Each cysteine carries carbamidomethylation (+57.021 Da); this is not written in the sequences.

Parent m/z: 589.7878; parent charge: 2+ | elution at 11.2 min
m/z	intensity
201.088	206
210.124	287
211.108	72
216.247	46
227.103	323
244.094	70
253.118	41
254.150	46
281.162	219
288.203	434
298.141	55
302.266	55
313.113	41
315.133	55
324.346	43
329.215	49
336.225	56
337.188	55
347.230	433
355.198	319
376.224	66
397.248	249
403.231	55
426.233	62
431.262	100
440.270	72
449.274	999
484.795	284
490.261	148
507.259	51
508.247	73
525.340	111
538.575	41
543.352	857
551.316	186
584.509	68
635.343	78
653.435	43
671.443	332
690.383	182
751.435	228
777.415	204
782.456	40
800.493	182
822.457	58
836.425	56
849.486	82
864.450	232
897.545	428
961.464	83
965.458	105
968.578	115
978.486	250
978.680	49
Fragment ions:
ion	m/z
b2	201.088
y2	288.203
b3	315.133
y3	403.231
y4	490.261
y5	690.383
y6	777.415
y7	864.450
y8-NH3	961.464
y8	978.486
Candidate: AENSSK(lac)SDLR (75%); something else (25%)
Observed mass: 1177.561 Da

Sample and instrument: The sample was obtained from Homo sapiens. Sample conditions: strain: HepG2; material: cells; health: hepatoblastoma; genotype: SIRT1 knockout; extract: lysine lactylation peptide enrichment (pan anti-Kla). Peptides were produced with trypsin as the protease. Spectra were acquired by HCD fragmentation; the instrument was Q Exactive HF.